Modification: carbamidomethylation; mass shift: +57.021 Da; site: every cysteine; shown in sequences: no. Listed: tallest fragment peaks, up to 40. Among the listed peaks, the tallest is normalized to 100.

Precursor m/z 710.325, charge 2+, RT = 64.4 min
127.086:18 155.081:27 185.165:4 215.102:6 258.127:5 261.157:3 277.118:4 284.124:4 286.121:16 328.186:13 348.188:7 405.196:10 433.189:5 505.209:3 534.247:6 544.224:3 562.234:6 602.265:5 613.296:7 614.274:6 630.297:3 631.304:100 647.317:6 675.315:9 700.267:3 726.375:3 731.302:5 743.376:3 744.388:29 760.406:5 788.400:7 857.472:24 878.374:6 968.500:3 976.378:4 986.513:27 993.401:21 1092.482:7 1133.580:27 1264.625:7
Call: VDLVDFEGNHQF
Assignment confidence: 0.99
Modifications: none; Chemical formula: C64H90N16O21; Bonds covered: 6 of 11; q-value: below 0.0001; Organism: Homo sapiens; Neutral mass: 1418.635 Da; Cleavage: one end was not made by the enzyme; Residues whose order the peaks leave open: V1-D2, G8-F12
Matched peaks: 215.102 is b2+, 277.118 is y2-NH3+, 328.186 is b3+, 602.265 is y5+, 731.302 is y6+, 878.374 is y7+, 976.378 is y8-NH3+, 993.401 is y8+

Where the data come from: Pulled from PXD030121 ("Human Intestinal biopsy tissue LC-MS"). Organism(s): Homo sapiens. Sample details: material: colon biopsy tissue; clinical group: severe ulcerative colitis; treatment: none (no infliximab history). For digestion, trypsin was used. Peptides were fragmented with HCD and the spectra were recorded on Orbitrap Exploris 480.